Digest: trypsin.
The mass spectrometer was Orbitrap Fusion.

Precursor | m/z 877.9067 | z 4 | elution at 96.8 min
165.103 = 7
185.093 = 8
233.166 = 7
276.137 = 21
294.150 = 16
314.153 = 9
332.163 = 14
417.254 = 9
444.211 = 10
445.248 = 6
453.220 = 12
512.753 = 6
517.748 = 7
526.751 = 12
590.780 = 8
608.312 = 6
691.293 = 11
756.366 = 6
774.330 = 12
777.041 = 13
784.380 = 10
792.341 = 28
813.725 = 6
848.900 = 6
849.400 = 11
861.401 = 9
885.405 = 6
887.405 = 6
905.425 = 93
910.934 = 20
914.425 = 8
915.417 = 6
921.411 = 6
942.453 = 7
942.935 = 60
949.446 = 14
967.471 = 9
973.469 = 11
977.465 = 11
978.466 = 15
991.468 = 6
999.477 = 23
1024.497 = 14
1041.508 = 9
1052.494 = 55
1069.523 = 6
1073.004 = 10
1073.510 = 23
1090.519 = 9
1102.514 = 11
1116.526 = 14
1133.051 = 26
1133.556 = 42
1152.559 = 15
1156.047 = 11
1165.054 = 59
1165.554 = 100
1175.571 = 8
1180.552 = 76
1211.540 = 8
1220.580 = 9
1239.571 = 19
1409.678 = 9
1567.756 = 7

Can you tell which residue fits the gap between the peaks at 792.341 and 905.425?
Delta = 113.084; match: leucine or isoleucine (L/I) (residue mass 113.084).

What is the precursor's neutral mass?
It comes to 3507.598 Da, via (m/z − 1.00728) × 4.

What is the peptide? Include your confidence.
1. FRC(cm)PETLFQPSFIGMESAGIHETTYNSIM(ox)K, probability 0.99

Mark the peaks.
185.093 -> internal-PS, 276.137 -> internal-FQ, 294.150 -> y(2), 314.153 -> internal-PSF-H2O, 332.163 -> internal-PSF, 444.211 -> b(7)-H2O++, 445.248 -> internal-PSFI, 453.220 -> b(7)++, 517.748 -> b(8)-H2O++, 526.751 -> b(8)++, 590.780 -> b(9)++, 608.312 -> y(5), 691.293 -> b(5), 756.366 -> b(12)++, 774.330 -> b(6)-H2O, 777.041 -> y(21)+++, 784.380 -> y(14)++, 792.341 -> b(6), 848.900 -> y(15)++, 849.400 -> y(15)++ iso1, 887.405 -> b(7)-H2O, 905.425 -> b(7), 910.934 -> y(17)-CH4SO++, 914.425 -> y(16)++, 942.935 -> y(17)++, 967.471 -> y(18)-CH4SO++, 973.469 -> y(8), 999.477 -> y(18)++, 1024.497 -> a(8), 1052.494 -> b(8), 1073.004 -> y(19)++, 1073.510 -> y(19)++ iso1, 1102.514 -> y(9), 1116.526 -> y(20)++, 1133.051 -> y(21)-CH4SO++, 1133.556 -> y(21)-CH4SO++ iso1, 1152.559 -> a(9), 1156.047 -> y(21)-H2O++, 1165.054 -> y(21)++, 1165.554 -> y(21)++ iso1, 1175.571 -> y(10)-CH4SO, 1180.552 -> b(9), 1220.580 -> y(22)-NH3++, 1239.571 -> y(10), 1409.678 -> y(12), 1567.756 -> y(14)

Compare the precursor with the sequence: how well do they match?
By calculation the m/z is 877.9110, which means an error of -4.9 ppm.

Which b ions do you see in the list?
b5, b6, b7, b8, b9 and b12.

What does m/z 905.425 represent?
The ion at m/z 905.425 is b(7), corresponding to the first 7 residues (FRCPETL), charge 1+.

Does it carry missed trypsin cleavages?
It contains 1, located after R2.